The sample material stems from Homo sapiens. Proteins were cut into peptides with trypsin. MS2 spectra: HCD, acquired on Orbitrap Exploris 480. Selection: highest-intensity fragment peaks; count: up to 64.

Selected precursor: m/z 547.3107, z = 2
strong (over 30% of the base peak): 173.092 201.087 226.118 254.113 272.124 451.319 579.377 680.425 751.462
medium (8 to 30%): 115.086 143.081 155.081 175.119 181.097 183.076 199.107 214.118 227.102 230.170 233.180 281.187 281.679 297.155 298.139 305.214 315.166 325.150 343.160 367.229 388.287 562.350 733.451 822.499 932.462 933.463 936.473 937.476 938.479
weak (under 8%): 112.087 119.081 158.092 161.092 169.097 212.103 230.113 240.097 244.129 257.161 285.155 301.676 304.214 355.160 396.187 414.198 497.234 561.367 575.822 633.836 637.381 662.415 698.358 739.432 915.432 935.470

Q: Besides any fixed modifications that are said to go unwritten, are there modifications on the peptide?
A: Yes. Modification list: a TMTpro tag on K8.

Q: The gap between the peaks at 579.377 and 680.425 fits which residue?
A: For a gap of 101.048, the match is threonine (T), with residue mass 101.048.

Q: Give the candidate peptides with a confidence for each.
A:
1. EAAAATQK(tmtpro) (confidence 99%)

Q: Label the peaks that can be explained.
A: 115.086 int. AA-CO, 143.081 int. AA, 173.092 a2, 183.076 b2-H2O, 201.087 b2, 212.103 int. TQ-H2O, 214.118 int. AAA, 230.113 int. TQ, 244.129 a3, 254.113 b3-H2O, 272.124 b3, 285.155 int. AAAA, 305.214 cleaved tag, 315.166 a4, 325.150 b4-H2O, 343.160 b4, 367.229 y4-H2O^2, 396.187 b5-H2O, 414.198 b5, 451.319 y1, 497.234 b6-H2O, 561.367 y2-H2O, 562.350 y2-NH3, 579.377 y2, 662.415 y3-H2O, 680.425 y3, 733.451 y4-H2O, 751.462 y4, 822.499 y5